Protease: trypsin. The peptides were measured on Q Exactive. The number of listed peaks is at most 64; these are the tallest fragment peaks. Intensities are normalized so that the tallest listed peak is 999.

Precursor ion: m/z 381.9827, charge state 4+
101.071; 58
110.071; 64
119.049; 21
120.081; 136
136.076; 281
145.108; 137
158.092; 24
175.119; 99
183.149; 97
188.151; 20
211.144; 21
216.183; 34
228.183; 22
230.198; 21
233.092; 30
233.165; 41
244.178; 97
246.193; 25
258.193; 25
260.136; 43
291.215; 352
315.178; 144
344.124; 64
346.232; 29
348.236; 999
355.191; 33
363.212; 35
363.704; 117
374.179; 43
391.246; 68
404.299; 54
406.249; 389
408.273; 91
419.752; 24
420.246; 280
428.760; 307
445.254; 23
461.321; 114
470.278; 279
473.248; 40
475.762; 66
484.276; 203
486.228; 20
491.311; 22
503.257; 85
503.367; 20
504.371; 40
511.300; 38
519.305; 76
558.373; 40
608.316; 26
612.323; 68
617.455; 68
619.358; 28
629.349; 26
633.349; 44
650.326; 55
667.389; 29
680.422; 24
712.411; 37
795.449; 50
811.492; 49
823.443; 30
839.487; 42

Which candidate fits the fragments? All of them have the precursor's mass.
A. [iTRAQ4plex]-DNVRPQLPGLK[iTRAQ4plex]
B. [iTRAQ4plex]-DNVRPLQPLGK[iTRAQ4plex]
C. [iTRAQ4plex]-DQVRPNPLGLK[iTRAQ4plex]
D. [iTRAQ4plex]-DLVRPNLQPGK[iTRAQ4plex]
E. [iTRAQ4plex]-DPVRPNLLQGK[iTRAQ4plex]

[iTRAQ4plex]-DNVRPLQPLGK[iTRAQ4plex], listed as B.

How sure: 99%
Identified fragments:
ion	m/z
imm. Q	101.071
intact tag	145.108
PL-CO internal	183.149
PL internal	211.144
b1	260.136
y1	291.215
b4++	315.178
y2	348.236
b5-NH3++	355.191
b5++	363.704
b2	374.179
b6++	420.246
a3	445.254
y3	461.321
b3	473.248
b7-NH3++	475.762
b7++	484.276
y4	558.373
b4-NH3	612.323
b4	629.349
a6	811.492
b6	839.487